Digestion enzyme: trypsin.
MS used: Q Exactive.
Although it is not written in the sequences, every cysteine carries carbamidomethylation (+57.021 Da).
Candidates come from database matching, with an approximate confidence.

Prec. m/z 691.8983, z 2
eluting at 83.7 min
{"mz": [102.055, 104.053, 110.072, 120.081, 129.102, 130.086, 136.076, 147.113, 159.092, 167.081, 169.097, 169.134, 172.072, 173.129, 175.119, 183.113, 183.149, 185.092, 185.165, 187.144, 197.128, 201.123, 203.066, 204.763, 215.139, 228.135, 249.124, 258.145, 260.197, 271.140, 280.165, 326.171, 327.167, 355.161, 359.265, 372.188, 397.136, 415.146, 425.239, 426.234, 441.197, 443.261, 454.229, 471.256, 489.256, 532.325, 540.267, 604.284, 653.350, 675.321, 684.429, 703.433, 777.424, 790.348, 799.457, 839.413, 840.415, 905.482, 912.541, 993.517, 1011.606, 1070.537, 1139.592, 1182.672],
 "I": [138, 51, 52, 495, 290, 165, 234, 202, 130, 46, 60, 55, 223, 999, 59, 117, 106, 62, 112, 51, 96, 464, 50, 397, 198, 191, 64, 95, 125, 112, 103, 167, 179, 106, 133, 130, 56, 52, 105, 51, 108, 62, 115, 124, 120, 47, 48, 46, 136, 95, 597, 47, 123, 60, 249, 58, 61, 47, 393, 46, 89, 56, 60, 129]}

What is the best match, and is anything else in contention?
SLGNVIDPIDVIK (firm)

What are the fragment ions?
129.102 is y1-H2O, 130.086 is y1-NH3, 147.113 is y1, 172.072 is int(GN), 173.129 is a2, 183.113 is b2-H2O, 201.123 is b2, 258.145 is b3, 260.197 is y2, 271.140 is int(GNV), 326.171 is int(IDP), 355.161 is b4-NH3, 359.265 is y3, 372.188 is b4, 425.239 is int(VIDP), 441.197 is int(DPID), 443.261 is a5, 454.229 is b5-NH3, 471.256 is b5, 684.429 is y6, 799.457 is y7, 912.541 is y8, 1011.606 is y9, 1182.672 is y11

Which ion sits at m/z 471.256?
m/z 471.256 is b5: the first 5 residues (SLGNV), charge 1+.